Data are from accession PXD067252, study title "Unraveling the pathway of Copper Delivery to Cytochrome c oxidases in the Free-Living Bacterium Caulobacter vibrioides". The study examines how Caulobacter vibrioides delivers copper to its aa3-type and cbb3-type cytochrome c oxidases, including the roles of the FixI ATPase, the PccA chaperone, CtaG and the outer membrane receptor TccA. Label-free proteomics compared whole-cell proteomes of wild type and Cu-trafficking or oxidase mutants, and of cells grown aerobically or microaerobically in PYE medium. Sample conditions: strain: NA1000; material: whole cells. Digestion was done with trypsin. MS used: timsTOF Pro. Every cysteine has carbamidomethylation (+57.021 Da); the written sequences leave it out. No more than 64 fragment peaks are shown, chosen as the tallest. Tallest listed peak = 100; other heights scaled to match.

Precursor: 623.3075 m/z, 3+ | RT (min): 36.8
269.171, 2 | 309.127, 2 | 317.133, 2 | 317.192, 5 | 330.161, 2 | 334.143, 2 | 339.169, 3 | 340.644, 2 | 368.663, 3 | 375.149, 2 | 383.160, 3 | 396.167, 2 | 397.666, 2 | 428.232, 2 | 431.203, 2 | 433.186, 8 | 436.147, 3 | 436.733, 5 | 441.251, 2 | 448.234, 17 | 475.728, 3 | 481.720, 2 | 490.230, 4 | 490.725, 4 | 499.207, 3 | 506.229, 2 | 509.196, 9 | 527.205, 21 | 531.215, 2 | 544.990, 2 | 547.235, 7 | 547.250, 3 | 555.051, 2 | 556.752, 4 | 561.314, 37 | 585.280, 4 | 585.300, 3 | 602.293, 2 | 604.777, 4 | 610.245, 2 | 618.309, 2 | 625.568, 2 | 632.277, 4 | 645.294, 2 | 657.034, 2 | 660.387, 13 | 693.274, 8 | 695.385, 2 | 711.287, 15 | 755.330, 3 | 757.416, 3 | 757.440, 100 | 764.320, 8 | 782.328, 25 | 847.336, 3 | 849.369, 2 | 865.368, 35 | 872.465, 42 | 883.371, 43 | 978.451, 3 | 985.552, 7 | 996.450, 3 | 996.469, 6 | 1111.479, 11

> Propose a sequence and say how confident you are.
{"GGHGSMPSATIDPVLMAAR": "99%"}

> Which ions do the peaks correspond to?
  317.192 y3
  448.234 y4
  561.314 y5
  660.387 y6
  757.440 y7
  872.465 y8
  436.733 y8^2
  985.552 y9
  585.300 y17^3
  309.127 b4
  396.167 b5
  527.205 b6
  711.287 b8
  782.328 b9
  883.371 b10
  996.450 b11
  1111.479 b12
  604.777 b13^2
  431.203 y4-NH3
  509.196 b6-H2O
  693.274 b8-H2O
  764.320 b9-H2O
  865.368 b10-H2O
  433.186 b10-H2O^2
  978.451 b11-H2O
  547.235 b12-H2O^2
  645.294 b14-H2O^2
  499.207 a6
  441.251 int(PVLM)